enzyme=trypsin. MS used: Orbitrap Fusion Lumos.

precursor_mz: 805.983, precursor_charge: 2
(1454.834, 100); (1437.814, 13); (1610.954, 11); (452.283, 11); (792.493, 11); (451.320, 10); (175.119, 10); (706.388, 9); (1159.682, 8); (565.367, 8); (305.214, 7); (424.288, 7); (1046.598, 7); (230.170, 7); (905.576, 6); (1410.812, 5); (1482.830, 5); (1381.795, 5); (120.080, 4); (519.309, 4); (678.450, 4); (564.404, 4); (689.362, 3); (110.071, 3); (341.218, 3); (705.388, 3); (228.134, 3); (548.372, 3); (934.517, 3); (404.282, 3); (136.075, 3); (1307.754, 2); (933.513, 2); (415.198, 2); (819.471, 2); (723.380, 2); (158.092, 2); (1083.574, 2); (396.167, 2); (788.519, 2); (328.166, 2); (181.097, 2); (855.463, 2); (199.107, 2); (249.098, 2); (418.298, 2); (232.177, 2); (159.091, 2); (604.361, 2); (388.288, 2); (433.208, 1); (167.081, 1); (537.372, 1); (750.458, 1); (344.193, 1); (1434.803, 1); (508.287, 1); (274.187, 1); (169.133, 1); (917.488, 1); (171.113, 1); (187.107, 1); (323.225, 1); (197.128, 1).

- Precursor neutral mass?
  (m/z − 1.00728) × 2 = 1609.951 Da.

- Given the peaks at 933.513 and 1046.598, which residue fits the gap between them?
  The residue mass of leucine or isoleucine (L/I) is 113.084, which matches the gap of 113.085.

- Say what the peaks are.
  precursor 1610.954, b1 452.283, b4 792.493, y1 175.119, y6 706.388, y10 1159.682, b2 565.367, tag ion 305.214, a1 424.288, y9 1046.598, b5 905.576, imm F 120.080, b3 678.450, y6-NH3 689.362, int. ILN 341.218, y8 iso1 934.517, y8 933.513, y7 819.471, y1-NH3 158.092, int. PTFS 433.208, a2 537.372, y3-NH3 344.193, y4 508.287, y2 274.187

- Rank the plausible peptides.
  (+304.21)-FILNLPTFSVR (99%)

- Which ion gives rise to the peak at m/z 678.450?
  The peak at m/z 678.450 belongs to b3, i.e. the first 3 residues (FIL), charge 1+.

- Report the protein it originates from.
  Proteasome subunit beta type-2 (Psmb2, Q9R1P3), residues 171 to 181.

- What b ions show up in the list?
  b1, b2, b3, b4 and b5.

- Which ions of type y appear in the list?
  y1, y2, y4, y6, y7, y8, y9 and y10.